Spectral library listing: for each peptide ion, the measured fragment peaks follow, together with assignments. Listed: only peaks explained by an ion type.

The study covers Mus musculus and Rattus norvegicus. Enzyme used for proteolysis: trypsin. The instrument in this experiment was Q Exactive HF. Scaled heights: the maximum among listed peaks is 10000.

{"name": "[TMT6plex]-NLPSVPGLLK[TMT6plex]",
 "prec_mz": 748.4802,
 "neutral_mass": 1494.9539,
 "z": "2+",
 "data": [[155.081, 1452, "internal PG"], [167.080, 881, "internal PS-H2O"], [185.091, 332, "internal PS"], [230.169, 8407, "whole tag"], [268.164, 1385, "internal PGL"], [316.216, 3710, "a1"], [344.211, 10000, "b1"], [376.273, 3073, "y1"], [429.300, 4149, "a2"], [457.294, 6647, "b2"], [489.355, 1461, "y2"], [554.344, 297, "b3"], [613.383, 395, "a4"], [641.378, 1921, "b4"], [659.461, 381, "y4"], [712.451, 1235, "a5"], [739.967, 914, "p-NH3++"], [740.446, 3056, "b5"], [756.513, 7186, "y5"], [855.585, 596, "y6"], [1021.656, 279, "y8-H2O"], [1039.664, 6296, "y8"], [1120.686, 722, "b9"]]}
Chance of being right: 0.99